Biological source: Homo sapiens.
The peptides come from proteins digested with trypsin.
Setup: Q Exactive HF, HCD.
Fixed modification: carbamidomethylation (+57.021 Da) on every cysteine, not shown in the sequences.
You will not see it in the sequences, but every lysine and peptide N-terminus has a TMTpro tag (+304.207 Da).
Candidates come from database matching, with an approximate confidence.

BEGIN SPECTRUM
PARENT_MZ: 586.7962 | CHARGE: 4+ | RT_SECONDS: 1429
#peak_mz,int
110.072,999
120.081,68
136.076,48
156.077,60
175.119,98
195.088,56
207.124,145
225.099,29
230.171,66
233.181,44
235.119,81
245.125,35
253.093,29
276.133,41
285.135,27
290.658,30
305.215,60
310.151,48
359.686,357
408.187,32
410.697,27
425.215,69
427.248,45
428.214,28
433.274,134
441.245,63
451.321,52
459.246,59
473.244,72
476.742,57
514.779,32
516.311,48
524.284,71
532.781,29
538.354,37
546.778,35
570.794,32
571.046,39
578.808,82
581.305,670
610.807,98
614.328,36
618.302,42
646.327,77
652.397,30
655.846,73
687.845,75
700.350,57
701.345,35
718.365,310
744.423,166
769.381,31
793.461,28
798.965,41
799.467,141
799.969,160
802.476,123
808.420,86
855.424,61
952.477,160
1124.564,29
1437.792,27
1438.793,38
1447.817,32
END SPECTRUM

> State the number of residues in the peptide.
17 residues.

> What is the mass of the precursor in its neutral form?
From (m/z − 1.00728) × 4 we get 2343.156 Da.

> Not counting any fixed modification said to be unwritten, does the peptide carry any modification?
Yes, list oxidation on M2.

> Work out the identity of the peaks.
175.119 → y1 +R
425.215 → y3 +YS
524.284 → y4 +V
581.305 → y5 +G
718.365 → y6 +H
359.686 → y6++
855.424 → y7 +H
428.214 → y7++
952.477 → y8 +P
476.742 → y8++
1124.564 → y10 +AT
700.350 → y12++ +FQ
433.274 → b1 +Q
808.420 → b4 +M[Oxidation]LD
473.244 → b5++ +H
546.778 → b6++ +F
610.807 → b7++ +Q
646.327 → b8++ +A
245.125 → y2-NH3
408.187 → y3-NH3
701.345 → y6-NH3
618.302 → y11-NH3++
516.311 → b2-CH4SO
744.423 → b4-CH4SO
687.845 → b9-H2O++
570.794 → prec-CH4SO++++
195.088 → internal HG
207.124 → internal PH-CO
225.099 → internal DH-CO
235.119 → internal PH
253.093 → internal DH
276.133 → internal FQ
285.135 → internal HF
110.072 → H immonium
120.081 → F immonium
136.076 → Y immonium
305.215 → cleaved tag
571.046 → prec-CH4SO++++ iso1

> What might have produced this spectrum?
QM[Oxidation]LDHFQATPHHGVYSR
How sure: 0.99

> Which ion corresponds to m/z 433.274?
Ion b1 is the peak at m/z 433.274: the first residue (Q), charge 1+.

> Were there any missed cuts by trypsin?
No missed cleavages.

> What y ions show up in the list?
y1, y3, y4, y5, y6, y7, y8, y10 and y12.

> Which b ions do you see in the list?
b1, b4, b5, b6, b7 and b8.